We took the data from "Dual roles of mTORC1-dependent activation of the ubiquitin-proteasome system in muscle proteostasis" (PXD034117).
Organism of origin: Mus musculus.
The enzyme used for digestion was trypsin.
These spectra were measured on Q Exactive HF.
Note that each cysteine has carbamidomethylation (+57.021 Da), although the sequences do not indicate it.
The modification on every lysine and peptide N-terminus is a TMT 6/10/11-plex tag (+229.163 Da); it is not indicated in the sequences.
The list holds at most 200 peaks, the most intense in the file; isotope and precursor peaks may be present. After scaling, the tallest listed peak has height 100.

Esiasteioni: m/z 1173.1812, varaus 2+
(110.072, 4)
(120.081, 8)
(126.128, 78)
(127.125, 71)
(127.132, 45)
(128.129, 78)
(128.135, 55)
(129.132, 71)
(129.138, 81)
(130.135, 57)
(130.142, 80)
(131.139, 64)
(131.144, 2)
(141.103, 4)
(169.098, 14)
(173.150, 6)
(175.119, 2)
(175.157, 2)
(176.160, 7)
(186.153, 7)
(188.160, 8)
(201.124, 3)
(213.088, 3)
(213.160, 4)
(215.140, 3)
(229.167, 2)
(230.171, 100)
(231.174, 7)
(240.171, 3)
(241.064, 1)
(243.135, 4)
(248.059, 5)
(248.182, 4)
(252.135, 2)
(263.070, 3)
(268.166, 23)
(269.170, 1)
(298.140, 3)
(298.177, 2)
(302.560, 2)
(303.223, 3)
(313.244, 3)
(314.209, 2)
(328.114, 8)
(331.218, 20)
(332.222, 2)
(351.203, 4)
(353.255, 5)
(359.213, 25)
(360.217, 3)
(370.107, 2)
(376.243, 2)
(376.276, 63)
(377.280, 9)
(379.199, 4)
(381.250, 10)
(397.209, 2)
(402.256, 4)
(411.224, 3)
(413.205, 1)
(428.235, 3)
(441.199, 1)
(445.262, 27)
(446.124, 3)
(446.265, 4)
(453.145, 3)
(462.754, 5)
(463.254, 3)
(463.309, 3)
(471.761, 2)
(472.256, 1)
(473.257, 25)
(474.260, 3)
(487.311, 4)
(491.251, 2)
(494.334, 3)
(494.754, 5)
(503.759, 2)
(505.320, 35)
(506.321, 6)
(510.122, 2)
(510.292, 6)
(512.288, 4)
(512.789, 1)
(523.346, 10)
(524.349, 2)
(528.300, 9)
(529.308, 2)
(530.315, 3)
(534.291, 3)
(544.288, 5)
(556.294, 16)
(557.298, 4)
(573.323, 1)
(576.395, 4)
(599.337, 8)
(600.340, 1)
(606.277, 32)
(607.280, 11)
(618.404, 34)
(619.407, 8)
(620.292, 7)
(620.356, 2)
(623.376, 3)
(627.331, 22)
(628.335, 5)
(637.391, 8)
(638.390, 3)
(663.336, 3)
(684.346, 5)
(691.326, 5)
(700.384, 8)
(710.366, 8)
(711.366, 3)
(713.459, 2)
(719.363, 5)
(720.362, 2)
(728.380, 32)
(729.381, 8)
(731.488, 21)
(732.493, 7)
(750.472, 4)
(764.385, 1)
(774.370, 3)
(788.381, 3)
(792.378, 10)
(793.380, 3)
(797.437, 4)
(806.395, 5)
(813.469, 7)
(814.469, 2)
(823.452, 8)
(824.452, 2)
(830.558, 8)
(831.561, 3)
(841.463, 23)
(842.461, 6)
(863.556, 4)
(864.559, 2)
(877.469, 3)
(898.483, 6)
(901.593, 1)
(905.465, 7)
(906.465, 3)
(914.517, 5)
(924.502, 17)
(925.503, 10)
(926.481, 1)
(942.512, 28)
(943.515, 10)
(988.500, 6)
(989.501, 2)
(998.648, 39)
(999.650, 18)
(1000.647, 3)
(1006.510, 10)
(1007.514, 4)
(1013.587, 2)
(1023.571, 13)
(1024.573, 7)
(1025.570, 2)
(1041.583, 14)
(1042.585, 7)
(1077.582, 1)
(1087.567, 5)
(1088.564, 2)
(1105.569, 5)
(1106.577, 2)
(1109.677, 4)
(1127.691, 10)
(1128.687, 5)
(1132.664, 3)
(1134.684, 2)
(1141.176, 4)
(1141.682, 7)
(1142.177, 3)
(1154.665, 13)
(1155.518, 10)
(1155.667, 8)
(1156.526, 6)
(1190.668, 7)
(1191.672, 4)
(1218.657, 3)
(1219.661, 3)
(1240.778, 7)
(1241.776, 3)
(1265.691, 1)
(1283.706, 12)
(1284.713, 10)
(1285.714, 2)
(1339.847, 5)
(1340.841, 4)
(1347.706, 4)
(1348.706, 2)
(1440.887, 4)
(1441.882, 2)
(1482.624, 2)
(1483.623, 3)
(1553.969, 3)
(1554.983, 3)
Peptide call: ENM[+15.9949]ATLTVLEPAVIIEK, near certain, 99%
PTMs: oxidation on M3 | Cleavages seen: 16 of 16 | Source protein: Titin (Ttn, A2ASS6) | Position in protein: 6581-6597 | Protein's organism: Mus musculus | Observed mass: 2344.348 Da | Residues whose order the peaks leave open: none
Fragment matches: reporter 126.13; reporter 127.13; reporter 127.13; reporter 128.13; reporter 128.14; reporter 129.13; reporter 129.14; reporter 130.14; reporter 130.14; reporter 131.14; reporter 131.14; cleaved tag 230.17; cleaved tag isotope 231.17; internal PAV 268.17; internal PAV isotope 269.17; internal EPA 298.14; internal LTV 314.21; a1 331.22; a1 isotope 332.22; b1 359.21; b1 isotope 360.22; y1 376.28; y1 isotope 377.28; internal PAVI 381.25; internal EPAV 397.21; internal LEPA 411.22; a2 445.26; a2 isotope 446.27; b2 473.26; b2 isotope 474.26; y2-H2O 487.31; internal PAVII 494.33; y2 505.32; y2 isotope 506.32; b3-CH4SO 556.29; b3-CH4SO isotope 557.30; y3 618.40; y3 isotope 619.41; b3 620.29; internal PAVIIE 623.38; b4-CH4SO 627.33; b4-CH4SO isotope 628.34; a4 663.34; b4 691.33; b5-CH4SO 728.38; b5-CH4SO isotope 729.38; y4 731.49; y4 isotope 732.49; a5 764.39; b5-H2O 774.37; b5 792.38; b5 isotope 793.38; y5 830.56; y5 isotope 831.56; b6-CH4SO 841.46; b6-CH4SO isotope 842.46; a6 877.47; y6 901.59; b6 905.47; b6 isotope 906.47; b7-CH4SO 942.51; b7-CH4SO isotope 943.52; b7-H2O 988.50; b7-H2O isotope 989.50; y7 998.65; y7 isotope 999.65; y7 2nd isotope 1000.65; b7 1006.51; b7 isotope 1007.51; b8-CH4SO 1041.58; b8-CH4SO isotope 1042.59; a8 1077.58; b8-H2O 1087.57; b8-H2O isotope 1088.56; b8 1105.57; b8 isotope 1106.58; y8-H2O 1109.68; y8 1127.69; y8 isotope 1128.69; parent-CH4SO^2 1141.18; parent-CH4SO^2 isotope 1141.68; parent-CH4SO^2 2nd isotope 1142.18; b9-CH4SO 1154.67; b9-CH4SO isotope 1155.67; b9 1218.66; b9 isotope 1219.66; y9 1240.78; y9 isotope 1241.78; b10-CH4SO 1283.71; b10-CH4SO isotope 1284.71; b10-CH4SO 2nd isotope 1285.71; y10 1339.85; y10 isotope 1340.84; b10 1347.71; b10 isotope 1348.71; y11 1440.89; y11 isotope 1441.88; y12 1553.97; y12 isotope 1554.98
Further peaks fit a co-eluting peptide: TCDISFSDPDDLLNFK, 2+, precursor 1173.10. Ions: b2 491.25; y2 523.35; b3 606.28; y3 637.39; b4 719.36; y4 750.47; b5 806.40; y5 863.56; b8 1155.52; y8 1190.67; b11 1482.62